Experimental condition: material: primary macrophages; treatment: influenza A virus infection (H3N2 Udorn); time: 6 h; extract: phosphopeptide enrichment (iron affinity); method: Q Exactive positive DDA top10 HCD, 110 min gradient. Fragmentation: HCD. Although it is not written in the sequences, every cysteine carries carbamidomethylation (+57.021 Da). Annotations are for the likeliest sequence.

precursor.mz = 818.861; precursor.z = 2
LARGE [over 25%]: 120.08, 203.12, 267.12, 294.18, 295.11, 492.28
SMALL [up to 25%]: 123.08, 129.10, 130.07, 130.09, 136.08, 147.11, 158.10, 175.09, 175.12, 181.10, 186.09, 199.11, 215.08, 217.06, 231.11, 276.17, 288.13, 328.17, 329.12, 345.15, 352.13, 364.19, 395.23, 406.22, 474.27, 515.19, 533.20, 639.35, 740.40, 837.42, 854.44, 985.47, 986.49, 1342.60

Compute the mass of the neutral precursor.
Result 1635.707 Da; calc: (m/z − 1.00728) × 2.

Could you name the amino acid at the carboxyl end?
Lysine [K].

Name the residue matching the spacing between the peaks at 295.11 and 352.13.
The gap comes to 57.02. The residue that fits is glycine (G), residue mass 57.02.

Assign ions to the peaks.
147.11 [y1], 294.18 [y2], 395.23 [y3], 492.28 [y4], 639.35 [y5], 740.40 [y6], 854.44 [y7], 985.47 [y8], 1342.60 [y12], 295.11 [b2], 352.13 [b3], 129.10 [y1-H2O], 130.09 [y1-NH3], 276.17 [y2-H2O], 474.27 [y4-H2O], 837.42 [y7-NH3], 231.11 [b2-CH4SO], 288.13 [b3-CH4SO], 267.12 [a2], 181.10 [internal PT-H2O], 186.09 [internal NA], 199.11 [internal PT], 120.08 [imm F]

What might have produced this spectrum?
M(ox)FGNADMNTFPTFK (very high, 99%)

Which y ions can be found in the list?
y1, y2, y3, y4, y5, y6, y7, y8 and y12.

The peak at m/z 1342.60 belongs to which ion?
The signal at m/z 1342.60 corresponds to y12, namely the last 12 residues (GNADMNTFPTFK), charge 1+.